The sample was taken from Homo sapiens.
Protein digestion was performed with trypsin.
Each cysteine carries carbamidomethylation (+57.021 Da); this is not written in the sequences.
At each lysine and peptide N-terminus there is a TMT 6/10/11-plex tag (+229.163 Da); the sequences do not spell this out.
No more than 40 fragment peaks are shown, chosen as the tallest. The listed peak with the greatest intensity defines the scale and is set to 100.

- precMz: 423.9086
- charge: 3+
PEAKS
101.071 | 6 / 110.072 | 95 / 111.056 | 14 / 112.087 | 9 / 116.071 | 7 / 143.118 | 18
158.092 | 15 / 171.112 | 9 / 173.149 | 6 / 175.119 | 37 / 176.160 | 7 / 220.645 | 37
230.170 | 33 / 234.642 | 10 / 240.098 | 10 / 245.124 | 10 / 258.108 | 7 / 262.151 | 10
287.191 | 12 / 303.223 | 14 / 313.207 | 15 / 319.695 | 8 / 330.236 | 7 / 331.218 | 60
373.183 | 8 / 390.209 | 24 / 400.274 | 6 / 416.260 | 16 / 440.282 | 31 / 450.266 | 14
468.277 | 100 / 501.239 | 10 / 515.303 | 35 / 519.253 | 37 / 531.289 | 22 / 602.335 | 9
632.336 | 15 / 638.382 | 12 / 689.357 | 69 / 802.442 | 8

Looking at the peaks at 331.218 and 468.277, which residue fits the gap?
The spacing of 137.059 matches histidine (H), whose residue mass is 137.059.

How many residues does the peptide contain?
Length: 9 residues.

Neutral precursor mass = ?
Neutral mass = 3 × (m/z − 1.00728) = 1268.704 Da.

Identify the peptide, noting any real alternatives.
THLGIEQSR (99%)

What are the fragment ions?
468.277 (b2), 110.072 (Imm-H), 689.357 (y6), 331.218 (b1), 175.119 (y1), 519.253 (y4), 230.170 (cleaved tag), 440.282 (a2), 390.209 (y3), 143.118 (internal LG-CO), 632.336 (y5), 158.092 (y1-NH3), 450.266 (b2-H2O), 303.223 (a1), 638.382 (b4), 240.098 (internal EQ-H2O), 262.151 (y2), 501.239 (y4-H2O), 234.642 (b2^2), 245.124 (y2-NH3), 171.112 (internal LG), 112.087 (Imm-R-NH3), 802.442 (y7), 373.183 (y3-NH3), 319.695 (b4^2), 258.108 (internal EQ), 101.071 (Imm-Q)

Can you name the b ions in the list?
b1, b2 and b4.

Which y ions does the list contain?
y1, y2, y3, y4, y5, y6 and y7.

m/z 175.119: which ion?
For m/z 175.119, the assignment is y1: the last residue (R), charge 1+.

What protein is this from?
Casein kinase I isoform delta (CSNK1D, P48730), residues 184 to 192; number of other genes with the same peptide: 1.